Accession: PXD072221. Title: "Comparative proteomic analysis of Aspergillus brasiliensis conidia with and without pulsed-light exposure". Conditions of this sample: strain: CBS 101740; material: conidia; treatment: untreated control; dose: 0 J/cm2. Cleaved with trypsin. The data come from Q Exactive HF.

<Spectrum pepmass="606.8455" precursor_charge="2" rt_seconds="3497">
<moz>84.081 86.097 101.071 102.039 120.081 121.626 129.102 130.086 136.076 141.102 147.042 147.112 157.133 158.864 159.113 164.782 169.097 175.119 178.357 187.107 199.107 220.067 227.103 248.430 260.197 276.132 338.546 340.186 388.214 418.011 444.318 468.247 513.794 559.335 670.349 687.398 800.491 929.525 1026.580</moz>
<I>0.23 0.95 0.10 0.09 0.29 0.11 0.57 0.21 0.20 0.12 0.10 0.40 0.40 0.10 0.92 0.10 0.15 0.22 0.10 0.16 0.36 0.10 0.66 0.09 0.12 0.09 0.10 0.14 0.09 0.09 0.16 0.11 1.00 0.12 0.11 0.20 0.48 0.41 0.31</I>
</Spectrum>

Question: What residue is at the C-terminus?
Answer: K (lysine).

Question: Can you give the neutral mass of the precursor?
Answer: 1211.676 Da [(m/z − 1.00728) × 2].

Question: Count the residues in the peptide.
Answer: Length: 11 residues.

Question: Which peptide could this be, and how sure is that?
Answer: SVPELQDALLK
Estimated confidence: 0.99

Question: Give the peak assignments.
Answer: y1 = 147.112, y2 = 260.197, y4 = 444.318, y5 = 559.335, y6 = 687.398, y7 = 800.491, y8 = 929.525, y9 = 1026.580, y9 2+ = 513.794, b2 = 187.107, y1-H2O = 129.102, y1-NH3 = 130.086, b2-H2O = 169.097, a2 = 159.113, int. PE-CO = 199.107, int. PE = 227.103, int. PEL = 340.186, int. PELQ = 468.247, K-NH3 immonium = 84.081, L/I immonium = 86.097, Q immonium = 101.071